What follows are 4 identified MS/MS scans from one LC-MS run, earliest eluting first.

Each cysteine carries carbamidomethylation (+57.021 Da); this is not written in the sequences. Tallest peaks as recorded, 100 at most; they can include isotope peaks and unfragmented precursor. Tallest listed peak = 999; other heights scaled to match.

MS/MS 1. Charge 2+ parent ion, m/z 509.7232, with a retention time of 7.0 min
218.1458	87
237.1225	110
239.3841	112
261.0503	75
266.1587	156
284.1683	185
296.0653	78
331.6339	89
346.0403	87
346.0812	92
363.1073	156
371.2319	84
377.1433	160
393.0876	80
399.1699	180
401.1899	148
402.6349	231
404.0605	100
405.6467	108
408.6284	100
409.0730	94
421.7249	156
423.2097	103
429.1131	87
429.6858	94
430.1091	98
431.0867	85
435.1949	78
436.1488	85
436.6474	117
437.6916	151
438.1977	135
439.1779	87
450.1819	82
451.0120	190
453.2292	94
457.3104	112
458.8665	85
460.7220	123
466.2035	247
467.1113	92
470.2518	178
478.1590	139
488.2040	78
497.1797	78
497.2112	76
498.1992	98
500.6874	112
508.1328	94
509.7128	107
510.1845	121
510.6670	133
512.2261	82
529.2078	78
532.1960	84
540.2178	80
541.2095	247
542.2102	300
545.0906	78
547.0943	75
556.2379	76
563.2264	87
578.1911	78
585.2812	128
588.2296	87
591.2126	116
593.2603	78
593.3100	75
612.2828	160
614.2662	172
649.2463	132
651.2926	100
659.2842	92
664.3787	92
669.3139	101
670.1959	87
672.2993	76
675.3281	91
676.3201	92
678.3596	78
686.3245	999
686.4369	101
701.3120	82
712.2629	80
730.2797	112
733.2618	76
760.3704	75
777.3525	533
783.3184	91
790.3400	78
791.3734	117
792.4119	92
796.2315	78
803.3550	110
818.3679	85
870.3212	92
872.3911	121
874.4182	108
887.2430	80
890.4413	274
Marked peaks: 686.3245 y5, 466.2035 y8^2, 284.1683 y2, 470.2518 y3, 266.1587 y2-18, 437.6916 y7^2, 438.1977 y7^2 iso1, 585.2812 y4, 453.2292 y3-17
Best match: SGGMTDWHK (0.90)

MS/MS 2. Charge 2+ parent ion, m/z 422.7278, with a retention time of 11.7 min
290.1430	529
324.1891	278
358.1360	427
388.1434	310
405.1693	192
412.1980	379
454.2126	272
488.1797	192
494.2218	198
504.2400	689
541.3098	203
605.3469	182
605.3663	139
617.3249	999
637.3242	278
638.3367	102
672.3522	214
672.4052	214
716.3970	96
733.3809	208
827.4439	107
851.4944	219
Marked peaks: 617.3249 y5, 504.2400 y4, 290.1430 y2, 388.1434 y3-17, 324.1891 b3-17, 405.1693 y3, 716.3970 y6
Best match: QVIVDDR (0.95)

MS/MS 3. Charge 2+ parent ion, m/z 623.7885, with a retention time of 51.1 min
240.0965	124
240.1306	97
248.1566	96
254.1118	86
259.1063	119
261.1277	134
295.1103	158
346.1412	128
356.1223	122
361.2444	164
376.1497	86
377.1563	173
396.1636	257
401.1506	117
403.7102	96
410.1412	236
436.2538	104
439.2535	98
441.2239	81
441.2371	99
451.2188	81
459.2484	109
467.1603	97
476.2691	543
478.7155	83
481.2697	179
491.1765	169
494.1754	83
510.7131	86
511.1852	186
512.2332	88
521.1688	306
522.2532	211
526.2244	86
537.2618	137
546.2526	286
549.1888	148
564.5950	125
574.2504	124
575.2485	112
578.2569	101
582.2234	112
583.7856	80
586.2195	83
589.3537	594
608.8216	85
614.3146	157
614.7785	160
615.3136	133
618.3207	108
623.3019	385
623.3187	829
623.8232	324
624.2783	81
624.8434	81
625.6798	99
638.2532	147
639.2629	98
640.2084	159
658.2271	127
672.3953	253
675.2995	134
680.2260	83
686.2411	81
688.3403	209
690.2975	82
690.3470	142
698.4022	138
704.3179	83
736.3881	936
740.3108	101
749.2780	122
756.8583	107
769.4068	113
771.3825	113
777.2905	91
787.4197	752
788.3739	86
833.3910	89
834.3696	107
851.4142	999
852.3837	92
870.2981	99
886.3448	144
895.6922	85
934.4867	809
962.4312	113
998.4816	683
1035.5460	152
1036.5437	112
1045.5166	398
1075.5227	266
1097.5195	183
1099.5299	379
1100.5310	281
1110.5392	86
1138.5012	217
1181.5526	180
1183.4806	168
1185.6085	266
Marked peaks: 851.4142 y7, 736.3881 y6, 934.4867 y8-64, 787.4197 y7-64, 998.4816 y8, 589.3537 y5, 476.2691 y4, 1099.5299 y9, 1100.5310 y9 iso1, 396.1636 b3, 672.3953 y6-64, 511.1852 b4, 491.1765 int. DM[Oxidation]LD, 361.2444 y3, 614.7785 prec-18^2, 640.2084 b5-18, 658.2271 b5, 459.2484 y4-17, 248.1566 y2, 376.1497 int. DM[Oxidation]L
Best match: M[Oxidation]TFDM[Oxidation]LDLTK (0.99)

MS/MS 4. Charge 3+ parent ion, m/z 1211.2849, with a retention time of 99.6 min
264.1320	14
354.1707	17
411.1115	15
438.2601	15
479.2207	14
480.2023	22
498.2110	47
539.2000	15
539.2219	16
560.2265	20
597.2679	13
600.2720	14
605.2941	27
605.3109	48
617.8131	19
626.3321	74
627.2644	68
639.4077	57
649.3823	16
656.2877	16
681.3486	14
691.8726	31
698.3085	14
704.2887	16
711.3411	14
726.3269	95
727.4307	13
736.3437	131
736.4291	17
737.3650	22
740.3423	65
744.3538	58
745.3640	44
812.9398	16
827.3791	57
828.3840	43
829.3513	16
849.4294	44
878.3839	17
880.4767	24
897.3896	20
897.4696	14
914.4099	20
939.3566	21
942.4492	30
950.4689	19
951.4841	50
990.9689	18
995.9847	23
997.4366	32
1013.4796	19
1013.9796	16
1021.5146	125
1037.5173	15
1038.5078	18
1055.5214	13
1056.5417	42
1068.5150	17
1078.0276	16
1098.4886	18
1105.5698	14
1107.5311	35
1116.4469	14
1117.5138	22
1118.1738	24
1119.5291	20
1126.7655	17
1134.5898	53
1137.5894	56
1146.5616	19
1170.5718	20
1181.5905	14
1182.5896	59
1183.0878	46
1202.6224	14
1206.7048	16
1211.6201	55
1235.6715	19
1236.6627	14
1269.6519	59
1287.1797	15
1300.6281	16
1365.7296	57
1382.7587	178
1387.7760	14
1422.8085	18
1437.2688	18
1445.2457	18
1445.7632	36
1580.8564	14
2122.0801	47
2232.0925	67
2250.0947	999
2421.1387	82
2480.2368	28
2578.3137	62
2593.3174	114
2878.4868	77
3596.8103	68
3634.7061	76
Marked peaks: 2250.0947 y21, 1382.7587 b14, 736.3437 y6, 1021.5146 y9, 2593.3174 b26-18, 726.3269 b8-18, 2878.4868 b29-18, 627.2644 int. PPSSEE, 2232.0925 y21-18, 1269.6519 b13, 744.3538 b8, 639.4077 int. PTLTIL, 1365.7296 b14-17, 1134.5898 y10, 605.3109 y5, 2122.0801 b21, 849.4294 y7, 745.3640 b8 iso1, 942.4492 b10, 2480.2368 b25-18, 950.4689 y8, 1235.6715 y11, 1038.5078 b11-17, 1068.5150 y20-17^2, 656.2877 b7-17, 1037.5173 b11-18, 1055.5214 b11
Best match: LDVGSNSAPTLTILPPSSEELSSTTIATLMCLANK (0.90)

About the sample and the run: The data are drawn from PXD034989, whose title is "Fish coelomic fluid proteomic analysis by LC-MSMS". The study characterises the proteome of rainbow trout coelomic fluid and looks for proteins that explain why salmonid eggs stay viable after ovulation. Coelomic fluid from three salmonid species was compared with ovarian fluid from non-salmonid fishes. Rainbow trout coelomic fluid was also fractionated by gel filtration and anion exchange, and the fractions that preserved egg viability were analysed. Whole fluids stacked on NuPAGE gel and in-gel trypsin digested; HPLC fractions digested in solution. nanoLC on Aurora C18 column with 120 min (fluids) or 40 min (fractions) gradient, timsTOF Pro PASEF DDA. Digested with trypsin. The instrument used was timsTOF Pro.